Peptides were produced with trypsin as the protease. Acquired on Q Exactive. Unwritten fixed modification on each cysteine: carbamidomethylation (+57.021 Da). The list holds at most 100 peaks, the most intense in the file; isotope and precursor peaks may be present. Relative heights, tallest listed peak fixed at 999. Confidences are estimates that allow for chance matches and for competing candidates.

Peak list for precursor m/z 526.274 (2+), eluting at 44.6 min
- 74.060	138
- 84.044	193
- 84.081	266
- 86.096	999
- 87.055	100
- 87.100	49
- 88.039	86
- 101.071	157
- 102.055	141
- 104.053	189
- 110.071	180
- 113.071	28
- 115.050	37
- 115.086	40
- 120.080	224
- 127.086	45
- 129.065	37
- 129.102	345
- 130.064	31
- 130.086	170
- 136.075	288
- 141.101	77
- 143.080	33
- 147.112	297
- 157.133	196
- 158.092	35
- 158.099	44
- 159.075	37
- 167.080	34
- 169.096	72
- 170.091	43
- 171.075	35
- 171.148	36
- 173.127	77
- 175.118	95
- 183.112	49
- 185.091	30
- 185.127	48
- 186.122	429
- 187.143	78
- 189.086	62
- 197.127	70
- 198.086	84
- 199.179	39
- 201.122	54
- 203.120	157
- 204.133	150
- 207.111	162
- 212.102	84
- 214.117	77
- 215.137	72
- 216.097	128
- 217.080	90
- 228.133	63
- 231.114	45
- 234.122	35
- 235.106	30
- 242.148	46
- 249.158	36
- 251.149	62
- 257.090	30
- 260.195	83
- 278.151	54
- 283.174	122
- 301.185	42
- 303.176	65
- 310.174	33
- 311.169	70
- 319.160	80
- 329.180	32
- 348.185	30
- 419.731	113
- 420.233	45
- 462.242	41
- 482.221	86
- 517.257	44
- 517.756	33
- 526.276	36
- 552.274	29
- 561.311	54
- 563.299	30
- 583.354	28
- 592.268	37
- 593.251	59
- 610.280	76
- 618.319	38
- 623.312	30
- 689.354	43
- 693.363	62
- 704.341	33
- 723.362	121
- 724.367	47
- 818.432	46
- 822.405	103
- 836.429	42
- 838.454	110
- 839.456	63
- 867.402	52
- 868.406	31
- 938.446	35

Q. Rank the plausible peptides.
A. {"GGTLIQYDGK": "almost certain"}

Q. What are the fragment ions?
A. 147.112 -> y1, 204.133 -> y2, 319.160 -> y3, 482.221 -> y4, 610.280 -> y5, 723.362 -> y6, 115.050 -> b2, 216.097 -> b3, 329.180 -> b4, 129.102 -> y1-18, 130.086 -> y1-17, 186.122 -> y2-18, 592.268 -> y5-18, 593.251 -> y5-17, 818.432 -> y7-18, 198.086 -> b3-18, 311.169 -> b4-18, 87.055 -> a2, 301.185 -> a4, 74.060 -> immonium T, 84.044 -> immonium Q-17, 84.081 -> immonium K-17, 86.096 -> immonium L/I, 88.039 -> immonium D, 101.071 -> immonium Q, 136.075 -> immonium Y, 87.100 -> immonium L/I 13C, 724.367 -> y6 13C